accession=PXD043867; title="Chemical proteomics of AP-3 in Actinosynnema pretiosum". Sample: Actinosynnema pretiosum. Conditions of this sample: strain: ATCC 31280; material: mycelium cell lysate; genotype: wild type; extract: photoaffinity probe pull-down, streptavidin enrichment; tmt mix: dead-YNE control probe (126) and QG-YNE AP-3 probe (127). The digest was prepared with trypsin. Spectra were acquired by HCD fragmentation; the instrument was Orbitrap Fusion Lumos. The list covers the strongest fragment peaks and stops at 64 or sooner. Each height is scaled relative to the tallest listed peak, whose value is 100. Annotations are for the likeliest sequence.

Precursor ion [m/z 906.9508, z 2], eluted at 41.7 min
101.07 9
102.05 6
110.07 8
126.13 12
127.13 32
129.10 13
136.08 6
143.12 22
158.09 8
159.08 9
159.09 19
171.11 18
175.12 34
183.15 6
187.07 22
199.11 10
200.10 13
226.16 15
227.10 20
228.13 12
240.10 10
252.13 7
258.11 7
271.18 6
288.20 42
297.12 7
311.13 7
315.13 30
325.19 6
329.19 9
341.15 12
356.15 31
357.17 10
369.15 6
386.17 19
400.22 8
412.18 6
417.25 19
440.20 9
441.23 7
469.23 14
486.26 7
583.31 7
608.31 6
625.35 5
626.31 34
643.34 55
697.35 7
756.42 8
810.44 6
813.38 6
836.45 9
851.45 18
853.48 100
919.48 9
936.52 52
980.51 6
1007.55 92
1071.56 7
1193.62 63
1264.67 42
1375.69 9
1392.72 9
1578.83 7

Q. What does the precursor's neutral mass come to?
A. Neutral mass = 2 × (m/z − 1.00728) = 1811.887 Da.

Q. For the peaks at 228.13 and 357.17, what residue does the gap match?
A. The gap amounts to 129.04; the matching residue is glutamate (E) at residue mass 129.04.

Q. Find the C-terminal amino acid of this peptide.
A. R = arginine.

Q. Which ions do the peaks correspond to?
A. y1 +R = 175.12, y2 +L = 288.20, y3 +E = 417.25, y5 +PE = 643.34, y6 +L = 756.42, y7 +P = 853.48, y9 +AM(+15.99) = 1071.56, b2 +AV = 171.11, b3 +G = 228.13, b4 +E = 357.17, b8 = 813.38, y1-NH3 = 158.09, y2-NH3 = 271.18, y5-NH3 = 626.31, y7-NH3 = 836.45, y8-CH4SO = 936.52, y9-CH4SO = 1007.55, y10-CH4SO = 1193.62, y11-CH4SO = 1264.67, y12-CH4SO = 1392.72, a2 = 143.12, int(GEQ-H2O) = 297.12, int(GEQ) = 315.13, int(PEE) = 356.15, int(GEQA) = 386.17, int(LPEE) = 469.23, imm(Q) = 101.07, imm(E) = 102.05, imm(W) = 159.09

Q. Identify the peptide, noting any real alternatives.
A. AVGEQAWAM(+15.99)PLPEELR
Match probability: 99%
Alternatives: none found

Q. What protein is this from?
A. Probable cytosol aminopeptidase (pepA, A0AA45LB24), residues 402 to 417.